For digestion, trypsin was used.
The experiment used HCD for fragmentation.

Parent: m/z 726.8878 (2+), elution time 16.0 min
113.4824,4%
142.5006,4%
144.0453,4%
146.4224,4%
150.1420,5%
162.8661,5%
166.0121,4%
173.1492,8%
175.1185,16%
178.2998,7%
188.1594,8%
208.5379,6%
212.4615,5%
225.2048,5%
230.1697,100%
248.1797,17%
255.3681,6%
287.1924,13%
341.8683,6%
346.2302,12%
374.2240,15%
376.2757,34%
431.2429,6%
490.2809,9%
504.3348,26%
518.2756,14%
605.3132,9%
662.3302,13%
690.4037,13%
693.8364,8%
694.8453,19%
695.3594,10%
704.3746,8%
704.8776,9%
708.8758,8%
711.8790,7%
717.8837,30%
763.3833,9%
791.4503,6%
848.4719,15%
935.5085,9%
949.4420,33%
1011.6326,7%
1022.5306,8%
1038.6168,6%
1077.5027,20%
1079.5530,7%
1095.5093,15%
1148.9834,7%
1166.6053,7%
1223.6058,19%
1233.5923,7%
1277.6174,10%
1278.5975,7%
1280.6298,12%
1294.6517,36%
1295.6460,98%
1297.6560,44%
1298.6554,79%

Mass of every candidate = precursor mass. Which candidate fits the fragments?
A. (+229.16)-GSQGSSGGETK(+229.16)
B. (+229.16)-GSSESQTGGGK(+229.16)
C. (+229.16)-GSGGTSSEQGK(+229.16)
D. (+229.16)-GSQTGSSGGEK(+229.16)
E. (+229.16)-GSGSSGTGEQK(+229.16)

E = (+229.16)-GSGSSGTGEQK(+229.16). How many b and y ions match? 6 for A, 6 for B, 10 for C, 6 for D and 18 for E.

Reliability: 99%
What each peak is: y1 376.2757, y2 504.3348, y4 690.4037, y5 791.4503, y6 848.4719, y7 935.5085, y8 1022.5306, y9 1079.5530, y10 1166.6053, b1 287.1924, b2 374.2240, b3 431.2429, b4 518.2756, b5 605.3132, b6 662.3302, b7 763.3833, b9 949.4420, b10 1077.5027, a2 346.2302, a4 490.2809, precursor-H2O 2+ 717.8837, cleaved tag 230.1697